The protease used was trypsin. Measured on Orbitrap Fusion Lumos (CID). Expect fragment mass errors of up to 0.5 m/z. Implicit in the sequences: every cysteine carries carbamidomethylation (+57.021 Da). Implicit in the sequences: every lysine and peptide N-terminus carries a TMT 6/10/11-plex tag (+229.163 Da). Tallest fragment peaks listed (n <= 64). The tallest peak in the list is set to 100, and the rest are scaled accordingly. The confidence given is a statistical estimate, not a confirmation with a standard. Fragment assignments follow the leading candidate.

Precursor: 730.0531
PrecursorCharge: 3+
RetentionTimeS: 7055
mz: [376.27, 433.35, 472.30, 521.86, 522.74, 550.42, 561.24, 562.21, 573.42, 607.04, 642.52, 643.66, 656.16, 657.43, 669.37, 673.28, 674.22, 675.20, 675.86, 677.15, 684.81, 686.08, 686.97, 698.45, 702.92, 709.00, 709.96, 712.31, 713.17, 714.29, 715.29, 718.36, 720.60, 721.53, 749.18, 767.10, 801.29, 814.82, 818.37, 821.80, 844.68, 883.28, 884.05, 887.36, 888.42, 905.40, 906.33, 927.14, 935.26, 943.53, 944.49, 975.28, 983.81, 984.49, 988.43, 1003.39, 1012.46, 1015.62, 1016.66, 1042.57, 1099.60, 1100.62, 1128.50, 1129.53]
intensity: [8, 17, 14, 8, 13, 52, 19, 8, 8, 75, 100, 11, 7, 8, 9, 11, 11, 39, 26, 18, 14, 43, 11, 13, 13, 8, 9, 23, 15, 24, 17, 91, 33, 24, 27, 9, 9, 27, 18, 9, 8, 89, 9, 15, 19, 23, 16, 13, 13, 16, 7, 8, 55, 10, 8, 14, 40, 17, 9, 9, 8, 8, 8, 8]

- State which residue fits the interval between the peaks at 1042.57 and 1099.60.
  Measured gap 57.03 versus residue mass 57.02: a match to glycine (G).

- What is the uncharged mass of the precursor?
  A neutral mass of 2187.137 Da follows from (m/z − 1.00728) × 3.

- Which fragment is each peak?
  y(5) 561.24, y(6) +L 674.22, y(8) +SG 818.37, y(9) +S 905.40, y(14)++ 673.28, b(3) +ITE 573.42, b(6) +GDV 844.68, b(7) +V 943.53, b(8) +V 1042.57, b(9) +G 1099.60, b(9)++ 550.42, b(10)++ +I 607.04, b(11)++ +A 642.52, b(12)++ +S 686.08, b(15)++ +SGL 814.82, b(16)++ +H 883.28, b(18)++ +SN 983.81, b(19)++ +G 1012.46, y(6)-H2O 656.16, y(6)-NH3 657.43, y(9)-H2O 887.36, y(9)-NH3 888.42, b(13)-H2O++ 720.60, y(5) isotope 562.21, y(9) isotope 906.33, b(7) isotope 944.49

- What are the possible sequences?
  ITEGDVVVGIASSGLHSNGF, firm

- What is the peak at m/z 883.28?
  What appears at m/z 883.28 is b(16)++, namely the first 16 residues (ITEGDVVVGIASSGLH), charge 2+.